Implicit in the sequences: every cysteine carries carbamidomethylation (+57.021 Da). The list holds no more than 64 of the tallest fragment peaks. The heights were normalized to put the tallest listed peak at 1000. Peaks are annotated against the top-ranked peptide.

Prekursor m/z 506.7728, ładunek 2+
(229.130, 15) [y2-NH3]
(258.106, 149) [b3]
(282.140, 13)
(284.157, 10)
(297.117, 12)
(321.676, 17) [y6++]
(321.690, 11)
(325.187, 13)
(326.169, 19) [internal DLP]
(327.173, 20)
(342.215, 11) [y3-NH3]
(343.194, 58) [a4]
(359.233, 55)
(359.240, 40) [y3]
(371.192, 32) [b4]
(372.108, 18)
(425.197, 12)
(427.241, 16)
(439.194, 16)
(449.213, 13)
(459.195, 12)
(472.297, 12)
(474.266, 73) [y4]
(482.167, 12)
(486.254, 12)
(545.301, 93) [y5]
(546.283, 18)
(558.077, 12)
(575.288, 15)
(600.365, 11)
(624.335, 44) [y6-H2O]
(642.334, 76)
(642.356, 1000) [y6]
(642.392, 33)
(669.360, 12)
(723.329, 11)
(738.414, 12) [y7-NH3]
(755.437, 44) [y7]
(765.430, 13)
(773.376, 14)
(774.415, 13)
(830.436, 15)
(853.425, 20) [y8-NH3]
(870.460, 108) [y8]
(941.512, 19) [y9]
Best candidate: AADLPADLAR (prob. 0.99)
PTMs: none
Elemental formula: C43H73N13O15
Theoretical neutral mass: 1011.5349 Da
Precursor mass error: -3.8 ppm
Matched intensity: 78%
Backbone bonds with an ion: 7 of 9
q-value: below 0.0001
Protein match: Conserved hypothetical cytosolic protein (CCNA_02249, A0A0H3C9C8)
Position in protein: 115-124
Taxon: Caulobacter vibrioides
Order not fixed by the main ion series: L8-R10

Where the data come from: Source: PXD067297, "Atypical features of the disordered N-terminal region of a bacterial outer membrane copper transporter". Organism(s): Caulobacter vibrioides NA1000. enzyme=trypsin. For these measurements the instrument was timsTOF Pro.